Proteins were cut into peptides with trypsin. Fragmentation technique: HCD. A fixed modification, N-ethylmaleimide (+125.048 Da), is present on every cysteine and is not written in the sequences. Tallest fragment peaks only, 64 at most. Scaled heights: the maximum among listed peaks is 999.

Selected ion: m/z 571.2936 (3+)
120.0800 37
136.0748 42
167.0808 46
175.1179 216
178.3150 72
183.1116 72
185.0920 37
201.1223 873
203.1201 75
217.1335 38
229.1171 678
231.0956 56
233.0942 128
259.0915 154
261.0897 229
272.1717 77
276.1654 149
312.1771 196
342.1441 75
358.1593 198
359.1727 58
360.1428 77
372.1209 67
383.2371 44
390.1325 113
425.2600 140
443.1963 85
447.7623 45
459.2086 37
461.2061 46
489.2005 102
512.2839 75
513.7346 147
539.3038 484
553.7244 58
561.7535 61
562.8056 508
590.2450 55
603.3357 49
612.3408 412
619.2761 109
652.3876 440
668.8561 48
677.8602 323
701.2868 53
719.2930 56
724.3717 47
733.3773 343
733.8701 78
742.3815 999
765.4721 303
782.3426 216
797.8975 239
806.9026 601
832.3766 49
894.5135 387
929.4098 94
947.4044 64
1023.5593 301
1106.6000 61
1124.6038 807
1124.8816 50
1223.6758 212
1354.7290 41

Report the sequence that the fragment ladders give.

At charge 3+, a precursor m/z of 571.2936 gives a neutral mass of 1710.859 Da.

Start at 19.018 (water plus a proton) and follow the y series from the C-terminus:
y1 175.1179: +156.1001 = R
y2 312.1771: +137.0592 = H
y3 425.2600: +113.0829 = L/I
y4 539.3038: +114.0438 = N
y5 652.3876: +113.0838 = L/I
y6 765.4721: +113.0845 = L/I
y7 894.5135: +129.0414 = E
y8 1023.5593: +129.0458 = E
y9 1124.6038: +101.0445 = T
y10 1223.6758: +99.0720 = V
Final y -> MH+: 488.19 = residues left unassigned

With a proton (1.007) as the starting point, the b ladder from the N-terminus reads:
b2 229.1171: +228.1098 = maybe D + L/I, or E + V, or M + P; order not shown
b3 358.1593: +129.0422 = E
b4 489.2005: +131.0412 = M
b? 947.4044: +458.2039 = residues left unassigned

That gives {228.1098}EMVTEELLNLHR; these steps do not settle the rest. Each L may be isoleucine.

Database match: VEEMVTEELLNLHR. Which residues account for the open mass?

228.1098 Da is VE, whose residues add up to 228.111.
Total: 1710.861 Da calculated, 1710.859 Da from the precursor.

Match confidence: very strong
Peaks accounted for: y12^2 (742.3815), a2 (201.1223), y9 (1124.6038), b2 (229.1171), y13^2 (806.9026), y9^2 (562.8056), y4 (539.3038), y5 (652.3876), y10^2 (612.3408), y7 (894.5135), y12-18^2 (733.3773), y11^2 (677.8602), y6 (765.4721), y8 (1023.5593), y13-18^2 (797.8975), internal EM (261.0897), y1 (175.1179), y10 (1223.6758), b3 (358.1593), y2 (312.1771), internal EE (259.0915), y3 (425.2600), internal EM-28 (233.0942), internal EEM (390.1325), b4 (489.2005), y12-17^2 (733.8701), y8^2 (512.2839), internal EEM-18 (372.1209), b8 (947.4044), y9-18 (1106.6000), internal TE (231.0956), y10-18^2 (603.3357), y11-18^2 (668.8561), a4 (461.2061), y7^2 (447.7623), y6^2 (383.2371), internal VTEE (459.2086)